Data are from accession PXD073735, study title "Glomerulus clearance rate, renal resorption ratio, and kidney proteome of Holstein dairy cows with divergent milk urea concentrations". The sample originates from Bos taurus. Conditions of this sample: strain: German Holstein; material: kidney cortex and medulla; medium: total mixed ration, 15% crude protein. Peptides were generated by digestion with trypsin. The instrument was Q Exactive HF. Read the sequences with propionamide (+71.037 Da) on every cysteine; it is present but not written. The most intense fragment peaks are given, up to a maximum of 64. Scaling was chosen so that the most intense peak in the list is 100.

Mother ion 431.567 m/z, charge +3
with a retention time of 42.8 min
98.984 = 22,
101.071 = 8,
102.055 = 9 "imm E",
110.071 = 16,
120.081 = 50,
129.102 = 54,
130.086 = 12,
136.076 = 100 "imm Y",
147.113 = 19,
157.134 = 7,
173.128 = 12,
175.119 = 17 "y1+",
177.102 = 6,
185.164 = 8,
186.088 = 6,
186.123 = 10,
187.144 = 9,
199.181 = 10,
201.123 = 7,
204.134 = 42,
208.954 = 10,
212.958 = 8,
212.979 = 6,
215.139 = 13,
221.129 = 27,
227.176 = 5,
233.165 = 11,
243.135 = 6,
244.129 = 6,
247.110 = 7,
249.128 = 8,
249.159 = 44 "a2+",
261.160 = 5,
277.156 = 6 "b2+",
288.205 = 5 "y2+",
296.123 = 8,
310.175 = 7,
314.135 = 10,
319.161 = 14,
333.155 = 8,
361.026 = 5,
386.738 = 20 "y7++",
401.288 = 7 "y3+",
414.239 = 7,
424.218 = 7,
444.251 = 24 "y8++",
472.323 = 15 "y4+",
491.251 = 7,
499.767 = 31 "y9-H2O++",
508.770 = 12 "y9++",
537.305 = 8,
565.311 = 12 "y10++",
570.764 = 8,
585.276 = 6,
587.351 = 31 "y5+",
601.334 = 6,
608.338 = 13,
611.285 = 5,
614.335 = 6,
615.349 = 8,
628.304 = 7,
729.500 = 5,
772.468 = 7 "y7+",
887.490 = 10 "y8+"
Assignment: YLEN(+0.98)GKDALLR (confidence 99%)
Modifications: deamidation on N4
Molecular formula: C57H93N15O19
Backbone bonds with an ion: 9 of 10
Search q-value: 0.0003